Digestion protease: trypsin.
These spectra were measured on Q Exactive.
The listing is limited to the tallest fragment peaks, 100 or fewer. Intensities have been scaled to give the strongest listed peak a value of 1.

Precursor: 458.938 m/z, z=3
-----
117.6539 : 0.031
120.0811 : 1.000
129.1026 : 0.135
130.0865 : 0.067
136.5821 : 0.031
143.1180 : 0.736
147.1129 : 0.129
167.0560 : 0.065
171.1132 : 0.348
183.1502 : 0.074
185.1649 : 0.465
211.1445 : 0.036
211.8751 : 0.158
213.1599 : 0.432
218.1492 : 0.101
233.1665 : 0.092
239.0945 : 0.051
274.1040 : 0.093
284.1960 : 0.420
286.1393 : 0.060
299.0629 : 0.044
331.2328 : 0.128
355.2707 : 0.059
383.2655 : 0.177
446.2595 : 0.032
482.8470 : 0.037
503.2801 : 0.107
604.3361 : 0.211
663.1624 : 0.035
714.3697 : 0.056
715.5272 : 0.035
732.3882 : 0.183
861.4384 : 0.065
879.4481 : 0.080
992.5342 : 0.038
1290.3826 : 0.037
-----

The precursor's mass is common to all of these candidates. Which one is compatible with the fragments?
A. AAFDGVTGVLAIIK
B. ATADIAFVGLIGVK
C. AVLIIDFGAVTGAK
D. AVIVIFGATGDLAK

D: AVIVIFGATGDLAK. Looking at matched b and y ions, we get 1 for A, 1 for B, 4 for C and 12 for D.

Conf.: 99%
Interpreted peaks:
m/z 120.0811: immonium F
m/z 129.1026: y1-H2O
m/z 130.0865: y1-NH3
m/z 143.1180: a2
m/z 147.1129: y1
m/z 171.1132: b2
m/z 185.1649: VI-CO internal
m/z 213.1599: VI internal
m/z 218.1492: y2
m/z 274.1040: TGD internal
m/z 284.1960: b3
m/z 286.1393: GDL internal
m/z 331.2328: y3
m/z 355.2707: a4
m/z 383.2655: b4
m/z 446.2595: y4
m/z 503.2801: y5
m/z 604.3361: y6
m/z 714.3697: y8-H2O
m/z 732.3882: y8
m/z 861.4384: y9-H2O
m/z 879.4481: y9
m/z 992.5342: y10